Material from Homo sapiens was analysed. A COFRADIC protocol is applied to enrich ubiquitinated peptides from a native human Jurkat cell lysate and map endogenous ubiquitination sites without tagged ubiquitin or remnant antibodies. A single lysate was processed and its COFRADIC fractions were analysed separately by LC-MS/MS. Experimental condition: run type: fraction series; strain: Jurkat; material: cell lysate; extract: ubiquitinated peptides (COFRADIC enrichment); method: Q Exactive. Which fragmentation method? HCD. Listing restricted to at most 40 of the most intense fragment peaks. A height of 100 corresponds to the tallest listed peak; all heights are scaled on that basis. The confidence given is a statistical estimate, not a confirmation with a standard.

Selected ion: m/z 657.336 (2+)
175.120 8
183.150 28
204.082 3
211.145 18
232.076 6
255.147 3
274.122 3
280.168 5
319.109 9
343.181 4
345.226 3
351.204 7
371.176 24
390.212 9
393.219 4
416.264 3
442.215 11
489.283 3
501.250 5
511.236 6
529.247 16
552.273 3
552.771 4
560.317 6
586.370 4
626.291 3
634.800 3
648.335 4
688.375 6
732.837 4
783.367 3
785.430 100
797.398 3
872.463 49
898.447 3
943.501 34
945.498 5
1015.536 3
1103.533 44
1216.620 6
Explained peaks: 175.120 -> y1, 390.212 -> y4, 489.283 -> y5, 560.317 -> y6, 688.375 -> y8, 785.430 -> y9, 393.219 -> y9^2, 872.463 -> y10, 943.501 -> y11, 1103.533 -> y12, 552.273 -> y12^2, 1216.620 -> y13, 211.145 -> b2, 371.176 -> b3, 442.215 -> b4, 529.247 -> b5, 511.236 -> b5-18, 183.150 -> a2, 343.181 -> a3, 501.250 -> a5, 648.335 -> p-18^2, 204.082 -> int(C[+57.0215]A-28), 232.076 -> int(C[+57.0215]A), 274.122 -> int(LC[+57.0215]), 319.109 -> int(C[+57.0215]AS), 552.771 -> y12^2 13C
Shortlist:
1) PLC[+57.0215]ASPGAAVGASR, firm, 99%
Molecular formula: C54H92N18O18S
Intensity explained: 89%